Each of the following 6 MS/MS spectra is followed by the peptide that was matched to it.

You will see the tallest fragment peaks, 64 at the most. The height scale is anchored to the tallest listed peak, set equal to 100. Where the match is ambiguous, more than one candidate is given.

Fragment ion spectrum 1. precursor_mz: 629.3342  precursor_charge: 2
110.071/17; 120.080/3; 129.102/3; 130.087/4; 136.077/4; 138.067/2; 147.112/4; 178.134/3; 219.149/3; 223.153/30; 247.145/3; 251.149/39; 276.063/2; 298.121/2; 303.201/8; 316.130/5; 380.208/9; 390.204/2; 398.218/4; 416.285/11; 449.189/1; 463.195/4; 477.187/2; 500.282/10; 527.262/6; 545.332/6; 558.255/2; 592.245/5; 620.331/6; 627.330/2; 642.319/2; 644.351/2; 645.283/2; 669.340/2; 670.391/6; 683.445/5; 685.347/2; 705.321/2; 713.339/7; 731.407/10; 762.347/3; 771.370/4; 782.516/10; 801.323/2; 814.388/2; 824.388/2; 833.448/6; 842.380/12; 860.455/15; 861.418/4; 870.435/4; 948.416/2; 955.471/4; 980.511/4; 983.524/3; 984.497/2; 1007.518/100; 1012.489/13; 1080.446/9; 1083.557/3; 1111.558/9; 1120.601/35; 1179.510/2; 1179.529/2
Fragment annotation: 1007.52 is y8, 251.15 is b2, 1120.60 is y9, 223.15 is a2, 110.07 is immonium H, 860.46 is y7, 1012.49 is b8, 842.38 is b6, 416.29 is y4, 731.41 is y6, 380.21 is b3-H2O, 1111.56 is b9, 303.20 is y3, 713.34 is b5, 545.33 is y5, 620.33 is parent-H2O 2+, 527.26 is b4, 316.13 is internal EW, 955.47 is b7, 147.11 is y1, 463.20 is internal FEW, 398.22 is b3, 130.09 is y1-NH3, 1083.56 is a9, 129.10 is y1-H2O, 120.08 is immonium F, 685.35 is a5, 814.39 is a6, 390.20 is internal LFE, 558.26 is internal EWEL, 984.50 is a8
First choice: HLFEWELGVK (0.99)
Modified residues: none
Share of listed intensity explained: 77%
Species: Sus scrofa
Stretches of unproven order: none

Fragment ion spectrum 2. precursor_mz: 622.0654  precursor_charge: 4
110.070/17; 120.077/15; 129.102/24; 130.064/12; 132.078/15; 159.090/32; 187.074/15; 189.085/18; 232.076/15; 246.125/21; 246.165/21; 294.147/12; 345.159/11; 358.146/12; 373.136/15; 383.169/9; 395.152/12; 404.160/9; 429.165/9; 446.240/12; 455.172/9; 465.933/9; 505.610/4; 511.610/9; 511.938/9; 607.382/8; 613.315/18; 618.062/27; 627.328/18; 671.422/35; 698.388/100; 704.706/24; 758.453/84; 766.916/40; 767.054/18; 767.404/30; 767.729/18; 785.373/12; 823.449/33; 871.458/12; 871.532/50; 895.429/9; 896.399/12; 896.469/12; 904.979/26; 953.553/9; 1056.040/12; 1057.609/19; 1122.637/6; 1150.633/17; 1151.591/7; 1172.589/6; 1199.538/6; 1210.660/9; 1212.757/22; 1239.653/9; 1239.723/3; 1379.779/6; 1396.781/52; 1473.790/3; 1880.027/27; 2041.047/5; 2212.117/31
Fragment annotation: 698.39 is y13 2+, 766.92 is y14 2+, 823.45 is y15 2+, 159.09 is immonium W, 2212.12 is y20, 1880.03 is y17, 904.98 is y16 2+, 246.13 is a2, 767.05 is y21 3+, 110.07 is immonium H, 871.46 is y8, 446.24 is y4, 896.47 is y16-NH3 2+, 1056.04 is b19 2+, 404.16 is internal TAC(cam)A, 465.93 is y13 3+, 511.61 is y14 3+, 1210.66 is y11-NH3
First choice: WSTAC(cam)AYLHPALSRPNLTAEAR (0.90)
Modified residues: carbamidomethylation on C5
Share of listed intensity explained: 36%
Species: Sus scrofa
Stretches of unproven order: T3-C5, P10-R14, P15-T18, E20-R22

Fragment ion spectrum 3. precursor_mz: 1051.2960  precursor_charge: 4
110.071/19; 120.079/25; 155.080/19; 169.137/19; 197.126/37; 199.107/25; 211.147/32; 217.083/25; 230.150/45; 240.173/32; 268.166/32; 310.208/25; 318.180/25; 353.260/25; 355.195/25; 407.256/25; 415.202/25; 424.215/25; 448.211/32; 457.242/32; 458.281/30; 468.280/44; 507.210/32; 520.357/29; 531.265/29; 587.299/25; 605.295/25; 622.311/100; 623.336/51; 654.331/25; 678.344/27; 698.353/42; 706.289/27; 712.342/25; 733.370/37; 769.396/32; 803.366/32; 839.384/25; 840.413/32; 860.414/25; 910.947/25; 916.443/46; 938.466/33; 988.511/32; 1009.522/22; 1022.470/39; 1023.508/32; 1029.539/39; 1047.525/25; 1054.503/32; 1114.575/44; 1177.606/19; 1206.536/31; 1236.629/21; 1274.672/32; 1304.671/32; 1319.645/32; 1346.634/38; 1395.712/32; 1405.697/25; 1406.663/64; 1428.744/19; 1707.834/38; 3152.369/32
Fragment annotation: 622.31 is y5, 916.44 is b9, 468.28 is b5, 1029.54 is b10, 1707.83 is y15, 988.51 is b19 2+, 211.15 is b2, 240.17 is a3, 268.17 is b3, 769.40 is b8, 1304.67 is b13, 120.08 is immonium F, 355.20 is internal KEP, 424.22 is y3, 605.30 is y5-NH3, 712.34 is internal PTVHYN, 910.95 is y16 2+, 1009.52 is y28 3+, 110.07 is immonium H
First choice: LPGISETAM(ox)IFAGVDVTKEPIPVLPTVHYNM(ox)GGIPTNYK (0.90)
Modified residues: oxidation on M9 and oxidation on M31
Share of listed intensity explained: 32%
Stretches of unproven order: L1-P2, I4-S5, E6-A8, A12-G13, V14-E19, P20-V23, P25-I34, P35-T36, N37-K39

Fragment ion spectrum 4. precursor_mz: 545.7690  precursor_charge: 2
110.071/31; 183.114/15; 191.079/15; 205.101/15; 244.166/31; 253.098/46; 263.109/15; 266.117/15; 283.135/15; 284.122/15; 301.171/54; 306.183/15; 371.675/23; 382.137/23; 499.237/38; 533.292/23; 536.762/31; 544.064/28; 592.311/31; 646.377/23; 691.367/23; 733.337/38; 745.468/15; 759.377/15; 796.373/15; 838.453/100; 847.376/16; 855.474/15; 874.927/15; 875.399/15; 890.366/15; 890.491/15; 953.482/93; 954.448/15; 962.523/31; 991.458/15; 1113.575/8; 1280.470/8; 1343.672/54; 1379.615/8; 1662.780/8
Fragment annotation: 838.45 is y8, 953.48 is y9, 253.10 is b2, 499.24 is b4, 110.07 is immonium H, 244.17 is y2, 536.76 is parent-H2O 2+, 592.31 is y6, 691.37 is y7, 847.38 is b8
First choice: HDFVYGAGPK (0.99)
Modified residues: none
Share of listed intensity explained: 42%
Stretches of unproven order: Y5-G8, P9-K10

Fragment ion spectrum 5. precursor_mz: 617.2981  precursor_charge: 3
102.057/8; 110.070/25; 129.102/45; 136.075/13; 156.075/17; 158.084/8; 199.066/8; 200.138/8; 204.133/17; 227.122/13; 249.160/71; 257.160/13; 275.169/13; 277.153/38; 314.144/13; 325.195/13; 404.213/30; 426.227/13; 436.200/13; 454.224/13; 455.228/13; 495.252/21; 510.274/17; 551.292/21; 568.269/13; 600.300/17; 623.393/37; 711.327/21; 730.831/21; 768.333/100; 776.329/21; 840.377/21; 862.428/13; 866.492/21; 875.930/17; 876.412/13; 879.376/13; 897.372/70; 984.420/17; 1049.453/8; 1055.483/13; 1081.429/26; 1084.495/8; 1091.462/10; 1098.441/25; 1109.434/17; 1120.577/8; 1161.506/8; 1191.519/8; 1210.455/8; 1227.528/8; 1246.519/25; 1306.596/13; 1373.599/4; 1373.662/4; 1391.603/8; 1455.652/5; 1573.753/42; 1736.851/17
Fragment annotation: 768.33 is y7, 897.37 is y8, 129.10 is y1-H2O, 623.39 is b6, 404.21 is y4, 1081.43 is y10-NH3, 1098.44 is y10, 551.29 is y5, 776.33 is y14 2+, 840.38 is y15 2+, 204.13 is y2, 984.42 is y9, 257.16 is y3-H2O, 275.17 is y3, 454.22 is internal PNLE, 568.27 is internal PNLEN, 879.38 is y8-H2O, 1210.46 is y11-NH3
First choice: VAKPNLENSEGC(cam)FEAGK (0.99)
Modified residues: carbamidomethylation on C12
Share of listed intensity explained: 44%
Stretches of unproven order: V1-A2, P4-L6, G11-C12, G16-K17

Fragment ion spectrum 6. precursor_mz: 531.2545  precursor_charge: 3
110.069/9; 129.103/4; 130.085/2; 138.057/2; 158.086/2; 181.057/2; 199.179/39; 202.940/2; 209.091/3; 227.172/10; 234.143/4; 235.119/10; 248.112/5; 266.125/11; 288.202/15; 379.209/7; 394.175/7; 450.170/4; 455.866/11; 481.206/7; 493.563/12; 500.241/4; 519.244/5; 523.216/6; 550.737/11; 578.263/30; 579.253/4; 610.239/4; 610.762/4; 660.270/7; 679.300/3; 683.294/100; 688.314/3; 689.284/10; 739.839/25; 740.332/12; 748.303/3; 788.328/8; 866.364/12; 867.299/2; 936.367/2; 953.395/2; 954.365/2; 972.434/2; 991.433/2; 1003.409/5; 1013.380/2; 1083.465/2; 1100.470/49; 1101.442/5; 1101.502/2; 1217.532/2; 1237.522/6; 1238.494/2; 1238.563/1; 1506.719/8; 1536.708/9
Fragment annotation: 683.29 is y12 2+, 1100.47 is y9, 199.18 is a2, 578.26 is y5, 739.84 is y13 2+, 866.36 is y7, 493.56 is y13 3+, 266.13 is internal GAH, 550.74 is y9 2+, 455.87 is y12 3+, 689.28 is y6-NH3, 227.17 is b2, 235.12 is internal HP, 110.07 is immonium H, 379.21 is internal IGAH, 394.18 is y3, 481.21 is y4, 1237.52 is y10, 1003.41 is y8, 234.14 is y2, 129.10 is y1-H2O, 610.76 is y10-NH3 2+, 688.31 is y6-H2O, 130.09 is y1-NH3
First choice: LIGAHPHC(cam)QPSC(cam)SK (0.99)
Modified residues: carbamidomethylation on C8 and carbamidomethylation on C12
Share of listed intensity explained: 73%
Stretches of unproven order: G3-A4, C8-Q9, S13-K14

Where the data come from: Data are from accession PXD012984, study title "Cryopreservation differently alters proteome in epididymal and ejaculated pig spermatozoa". The biological material was derived from Sus scrofa domesticus. Proteins were subjected to digestion with trypsin. Source instrument: TripleTOF 5600.